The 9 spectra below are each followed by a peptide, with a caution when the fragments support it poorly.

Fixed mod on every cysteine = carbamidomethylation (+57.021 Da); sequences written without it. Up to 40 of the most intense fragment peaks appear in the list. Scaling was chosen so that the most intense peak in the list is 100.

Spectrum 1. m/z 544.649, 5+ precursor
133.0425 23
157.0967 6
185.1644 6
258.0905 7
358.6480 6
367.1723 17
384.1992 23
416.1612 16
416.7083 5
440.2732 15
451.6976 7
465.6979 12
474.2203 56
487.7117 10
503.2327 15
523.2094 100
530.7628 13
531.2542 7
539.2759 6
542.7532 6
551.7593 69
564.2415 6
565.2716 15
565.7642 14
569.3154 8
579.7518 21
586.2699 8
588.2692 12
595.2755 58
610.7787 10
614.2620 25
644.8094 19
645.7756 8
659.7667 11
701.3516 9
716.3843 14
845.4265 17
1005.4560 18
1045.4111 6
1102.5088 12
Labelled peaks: imm C(cam) at 133.0425 | int PC at 258.0905 | b6++ at 358.6480 | b7-H3PO4++ at 367.1723 | b4-H3PO4+ at 384.1992 | b7++ at 416.1612 | b8-H3PO4++ at 416.7083 | y3+ at 440.2732 | b8++ at 465.6979 | b9-H3PO4++ at 474.2203 | y7++ at 503.2327 | b9++ at 523.2094 | b10-H3PO4++ at 530.7628 | y8-H2O++ at 542.7532 | y8++ at 551.7593 | int PHDVD at 564.2415 | y4+ at 569.3154 | b10++ at 579.7518 | y9-H2O++ at 586.2699 | y9++ at 595.2755 | b11-H3PO4++ at 610.7787 | y10++ at 644.8094 | b11++ at 659.7667 | y11++ at 701.3516 | y5+ at 716.3843 | y6+ at 845.4265 | y7+ at 1005.4560 | b9+ at 1045.4111 | y8+ at 1102.5088
Peptide: RSAS[Phospho]PHDVDLCLVSPCEFEHRK, probability 80% or RS[Phospho]ASPHDVDLCLVSPCEFEHRK, probability 20%
The site of the modification is ambiguous.

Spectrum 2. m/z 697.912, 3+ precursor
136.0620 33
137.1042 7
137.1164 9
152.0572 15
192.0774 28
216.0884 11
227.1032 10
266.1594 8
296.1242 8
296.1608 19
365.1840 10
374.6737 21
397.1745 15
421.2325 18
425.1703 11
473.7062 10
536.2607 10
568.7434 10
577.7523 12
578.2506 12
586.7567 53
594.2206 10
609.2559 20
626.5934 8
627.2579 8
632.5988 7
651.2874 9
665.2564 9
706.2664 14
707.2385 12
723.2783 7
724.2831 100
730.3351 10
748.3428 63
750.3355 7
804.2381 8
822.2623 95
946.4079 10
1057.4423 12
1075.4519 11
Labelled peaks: y1-H2O+ at 137.1164 | int PE at 227.1032 | y2-H2O+ at 266.1594 | b2+ at 296.1608 | b3-H3PO4+ at 365.1840 | y6++ at 374.6737 | y3+ at 421.2325 | y8-H3PO4++ at 473.7062 | y4+ at 536.2607 | y10-H3PO4++ at 586.7567 | int PDDHE at 594.2206 | b5-H3PO4+ at 609.2559 | y5+ at 651.2874 | prec-H3PO4+++ at 665.2564 | b5+ at 707.2385 | b6-H3PO4+ at 724.2831 | y6-H2O+ at 730.3351 | y6+ at 748.3428 | b6+ at 822.2623 | y8-H3PO4+ at 946.4079 | y9-H3PO4+ at 1075.4519
Peptide: R[Label:13C(6)15N(4)]ES[Phospho]EDDPES[Phospho]EPDDHEK[Label:13C(6)15N(2)], probability 99%
Mods: a heavy SILAC label on R1, phosphorylation on S3, phosphorylation on S9 and a heavy SILAC label on K16 | Elemental formula: C63[13C]12H114N16[15N]6O43P2

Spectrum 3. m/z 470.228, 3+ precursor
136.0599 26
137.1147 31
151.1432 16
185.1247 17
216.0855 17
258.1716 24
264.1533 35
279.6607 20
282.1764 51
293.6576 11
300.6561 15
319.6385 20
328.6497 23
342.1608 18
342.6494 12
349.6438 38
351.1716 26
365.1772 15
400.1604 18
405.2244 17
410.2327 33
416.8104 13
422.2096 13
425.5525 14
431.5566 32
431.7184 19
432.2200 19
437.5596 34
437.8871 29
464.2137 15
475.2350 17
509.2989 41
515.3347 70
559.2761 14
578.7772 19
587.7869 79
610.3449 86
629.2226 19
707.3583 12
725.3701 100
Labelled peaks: y1+ at 185.1247 | y2+ at 282.1764 | b6-H3PO4++ at 293.6576 | b6++ at 342.6494 | b7-H3PO4++ at 351.1716 | b7++ at 400.1604 | y3+ at 410.2327 | y7++ at 431.7184 | y7++ M+1 at 432.2200 | prec-H3PO4+++ at 437.5596 | prec-H3PO4+++ M+1 at 437.8871 | prec-H2O+++ at 464.2137 | y8++ at 475.2350 | y4+ at 509.2989 | y10-H3PO4++ at 559.2761 | y11-H3PO4++ at 587.7869 | y5+ at 610.3449 | y6-H2O+ at 707.3583 | y6+ at 725.3701
Peptide: K[Label:13C(6)15N(2)]GS[Phospho]VSHDTVQPR[Label:13C(6)15N(4)], probability 90% or K[Label:13C(6)15N(2)]GSVS[Phospho]HDTVQPR[Label:13C(6)15N(4)], probability 5%
The site of the modification is ambiguous.
Mods: a heavy SILAC label on K1, phosphorylation on S3 and a heavy SILAC label on R12 | Elemental formula: C42[13C]12H92N13[15N]6O22P

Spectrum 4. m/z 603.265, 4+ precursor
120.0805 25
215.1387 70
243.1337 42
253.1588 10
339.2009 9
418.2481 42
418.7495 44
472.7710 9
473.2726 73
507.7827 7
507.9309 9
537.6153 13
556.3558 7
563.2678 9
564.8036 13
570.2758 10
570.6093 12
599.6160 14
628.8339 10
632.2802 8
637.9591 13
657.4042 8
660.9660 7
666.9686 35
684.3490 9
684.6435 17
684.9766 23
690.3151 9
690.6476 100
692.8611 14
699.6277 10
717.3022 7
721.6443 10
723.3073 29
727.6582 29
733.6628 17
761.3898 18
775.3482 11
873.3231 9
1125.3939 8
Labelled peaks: a2+ at 215.1387 | b2+ at 243.1337 | y4++ at 253.1588 | y3+ at 339.2009 | y8++ at 473.2726 | y9-H3PO4++ at 507.7827 | y10-H3PO4++ at 564.8036 | y11-H3PO4++ at 628.8339 | y15+++ at 632.2802 | y12-H3PO4++ at 692.8611 | y17+++ at 699.6277 | y18+++ at 723.3073 | y13-H3PO4++ at 761.3898
Peptide: LEASDCDHQQNS[Phospho]PTLER[Label:13C(6)15N(4)]PGR[Label:13C(6)15N(4)], probability 99%
Mods: phosphorylation on S12, a heavy SILAC label on R17 and a heavy SILAC label on R20 | Elemental formula: C80[13C]12H149N24[15N]8O39PS

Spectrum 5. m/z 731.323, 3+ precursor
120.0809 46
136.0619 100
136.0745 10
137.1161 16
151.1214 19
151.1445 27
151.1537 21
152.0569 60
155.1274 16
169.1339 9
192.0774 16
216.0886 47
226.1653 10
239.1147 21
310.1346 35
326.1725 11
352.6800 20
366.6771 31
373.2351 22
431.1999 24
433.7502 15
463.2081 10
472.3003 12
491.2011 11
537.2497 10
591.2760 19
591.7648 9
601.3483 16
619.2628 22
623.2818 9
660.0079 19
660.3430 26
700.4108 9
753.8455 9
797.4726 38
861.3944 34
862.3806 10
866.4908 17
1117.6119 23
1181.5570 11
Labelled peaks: imm F at 120.0809 | y1-H2O+ at 137.1161 | y1+ at 155.1274 | y2+ at 226.1653 | b2+ at 239.1147 | b5++ at 310.1346 | int PVE at 326.1725 | b6++ at 366.6771 | y3+ at 373.2351 | b7++ at 431.1999 | y8-H3PO4++ at 433.7502 | a4+ at 463.2081 | y4+ at 472.3003 | b4+ at 491.2011 | a5+ at 591.2760 | y5+ at 601.3483 | b5+ at 619.2628 | y6+ at 700.4108 | y7+ at 797.4726 | b7+ at 861.3944 | y8-H3PO4+ at 866.4908
Peptide: THDHQLES[Phospho]SLS[Phospho]PVEVFAK[Label:13C(6)15N(2)], probability 55% or THDHQLESS[Phospho]LS[Phospho]PVEVFAK[Label:13C(6)15N(2)], probability 40%
The site of the modification is ambiguous.

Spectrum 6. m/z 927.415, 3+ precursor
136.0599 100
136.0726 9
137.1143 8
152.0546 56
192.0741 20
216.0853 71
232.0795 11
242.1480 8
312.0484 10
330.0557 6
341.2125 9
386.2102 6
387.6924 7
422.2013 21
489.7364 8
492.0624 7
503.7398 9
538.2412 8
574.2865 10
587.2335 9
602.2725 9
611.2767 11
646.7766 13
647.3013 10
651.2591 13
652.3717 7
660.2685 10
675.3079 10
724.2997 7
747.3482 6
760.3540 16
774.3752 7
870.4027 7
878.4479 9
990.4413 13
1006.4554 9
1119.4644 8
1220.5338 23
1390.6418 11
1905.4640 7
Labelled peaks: imm Y at 136.0726 | y1-H2O+ at 137.1143 | y2+ at 242.1480 | y4+ at 386.2102 | b6++ at 387.6924 | b7-H3PO4++ at 422.2013 | b8-H3PO4++ at 503.7398 | y6+ at 574.2865 | b9-H2O++ at 587.2335 | y11-NH3++ at 602.2725 | b10-H3PO4++ at 611.2767 | b11-H3PO4++ at 646.7766 | b10-H2O++ at 651.2591 | b10++ at 660.2685 | b12-H3PO4++ at 675.3079 | b12++ at 724.2997 | y7+ at 760.3540 | b6+ at 774.3752 | y9+ at 990.4413 | b8-H3PO4+ at 1006.4554 | y10+ at 1119.4644 | y11+ at 1220.5338 | y13+ at 1390.6418
Peptide: R[Label:13C(6)15N(4)]VEHNQS[Phospho]YSQAGITETEWTSGSSK[Label:13C(6)15N(2)], probability 98%
Mods: a heavy SILAC label on R1, phosphorylation on S7 and a heavy SILAC label on K24 | Elemental formula: C100[13C]12H173N28[15N]6O46P

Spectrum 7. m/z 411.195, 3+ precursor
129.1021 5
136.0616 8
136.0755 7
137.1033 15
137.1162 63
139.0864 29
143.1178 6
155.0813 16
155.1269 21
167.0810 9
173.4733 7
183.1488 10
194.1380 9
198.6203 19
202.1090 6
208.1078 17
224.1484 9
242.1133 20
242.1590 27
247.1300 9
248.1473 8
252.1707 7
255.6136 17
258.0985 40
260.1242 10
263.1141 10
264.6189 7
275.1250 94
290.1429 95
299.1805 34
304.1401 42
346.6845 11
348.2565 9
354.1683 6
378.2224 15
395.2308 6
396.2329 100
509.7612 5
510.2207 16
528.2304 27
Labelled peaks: y1-H2O+ at 137.1162 | int PG at 155.0813 | y1+ at 155.1269 | y4++ at 198.6203 | y2-H2O+ at 224.1484 | int PGS at 242.1133 | y2+ at 242.1590 | a2+ at 247.1300 | b5-H3PO4++ at 264.6189 | b2+ at 275.1250 | y3+ at 299.1805 | b3-H2O+ at 354.1683 | y4-H2O+ at 378.2224 | y4+ at 396.2329 | b5-H3PO4+ at 528.2304
Peptide: HHPSS[Phospho]PLPGSK[Label:13C(6)15N(2)], probability 75% or HHPS[Phospho]SPLPGSK[Label:13C(6)15N(2)], probability 25%
The site of the modification is ambiguous.

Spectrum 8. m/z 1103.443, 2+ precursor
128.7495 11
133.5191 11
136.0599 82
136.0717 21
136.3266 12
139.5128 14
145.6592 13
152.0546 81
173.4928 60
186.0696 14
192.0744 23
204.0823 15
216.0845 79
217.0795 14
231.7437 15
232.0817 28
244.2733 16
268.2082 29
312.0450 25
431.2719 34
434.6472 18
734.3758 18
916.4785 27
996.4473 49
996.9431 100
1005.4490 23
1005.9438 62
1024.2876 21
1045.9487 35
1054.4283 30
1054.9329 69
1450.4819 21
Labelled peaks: -
Peptide: no reliable match

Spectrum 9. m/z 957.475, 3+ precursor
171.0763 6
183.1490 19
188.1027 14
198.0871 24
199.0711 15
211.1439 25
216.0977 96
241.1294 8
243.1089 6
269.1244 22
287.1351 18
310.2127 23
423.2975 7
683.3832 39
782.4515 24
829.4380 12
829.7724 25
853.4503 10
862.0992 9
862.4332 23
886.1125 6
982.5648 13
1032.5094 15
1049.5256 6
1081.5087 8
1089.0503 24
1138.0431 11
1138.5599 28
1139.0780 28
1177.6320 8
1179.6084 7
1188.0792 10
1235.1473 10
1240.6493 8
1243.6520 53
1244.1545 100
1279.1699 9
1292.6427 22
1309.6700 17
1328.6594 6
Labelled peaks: -
Peptide: unknown

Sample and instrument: Sample origin: Homo sapiens. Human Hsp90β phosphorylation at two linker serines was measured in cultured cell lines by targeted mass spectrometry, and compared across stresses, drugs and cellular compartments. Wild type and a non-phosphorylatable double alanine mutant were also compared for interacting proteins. Instrument used: Orbitrap Fusion.